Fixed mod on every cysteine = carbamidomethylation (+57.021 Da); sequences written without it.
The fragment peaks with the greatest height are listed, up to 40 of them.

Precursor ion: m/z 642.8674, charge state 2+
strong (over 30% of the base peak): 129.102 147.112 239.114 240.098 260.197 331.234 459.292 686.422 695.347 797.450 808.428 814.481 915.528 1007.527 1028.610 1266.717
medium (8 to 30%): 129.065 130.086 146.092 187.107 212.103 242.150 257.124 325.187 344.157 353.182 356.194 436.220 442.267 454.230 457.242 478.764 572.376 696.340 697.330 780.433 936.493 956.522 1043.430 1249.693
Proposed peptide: QQLTQNIQALK
How sure: very high
Alternative assignments: none
Modified residues: none
Monoisotopic mass: 1283.7197 Da
Bonds covered: 9 of 10
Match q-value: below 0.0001
From protein: Uncharacterized protein (g.16850, A0A1B6FCE2)
Measured neutral mass: 1283.720 Da
Residues whose order the peaks leave open: none
What each peak is: 915.53: y8; 1028.61: y9; 240.10: b2-NH3; 686.42: y6; 808.43: b7-H2O; 1007.53: b9-H2O; 147.11: y1; 814.48: y7; 331.23: y3; 695.35: b6-H2O; 129.10: y1-H2O; 239.11: b2-H2O; 459.29: y4; 797.45: y7-NH3; 260.20: y2; 572.38: y5; 257.12: b2; 353.18: b3-NH3; 442.27: y4-NH3; 454.23: b4-NH3; 130.09: y1-NH3; 936.49: b8-H2O; 242.15: internal-QL; 356.19: internal-QNI; 344.16: internal-TQN; 457.24: internal-LTQN

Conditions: Protease for the digest: trypsin. Mass spectrometer: Orbitrap Fusion Lumos.